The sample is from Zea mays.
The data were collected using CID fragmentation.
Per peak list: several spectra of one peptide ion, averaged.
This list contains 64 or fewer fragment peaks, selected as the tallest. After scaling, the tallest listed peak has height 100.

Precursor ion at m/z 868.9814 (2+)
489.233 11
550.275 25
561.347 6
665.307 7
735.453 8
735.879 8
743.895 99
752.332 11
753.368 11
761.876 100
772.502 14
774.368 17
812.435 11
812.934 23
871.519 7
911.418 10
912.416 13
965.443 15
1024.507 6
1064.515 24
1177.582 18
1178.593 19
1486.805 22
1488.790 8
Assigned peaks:
| m/z | ion |
|---|---|
| 743.895 | y13++ |
| 550.275 | y4 |
| 1064.515 | y9 |
| 1486.805 | y13 |
| 1178.593 | y10 isotope |
| 1177.582 | y10 |
| 965.443 | y8 |
| 772.502 | b7 |
| 752.332 | y6 |
| 812.435 | y14++ |
| 665.307 | y5 |
Best match: LHPLVIVNVSDHHTR, 99%
PTMs: none
Matched intensity: 54%
Backbone bonds with an ion: 8 of 14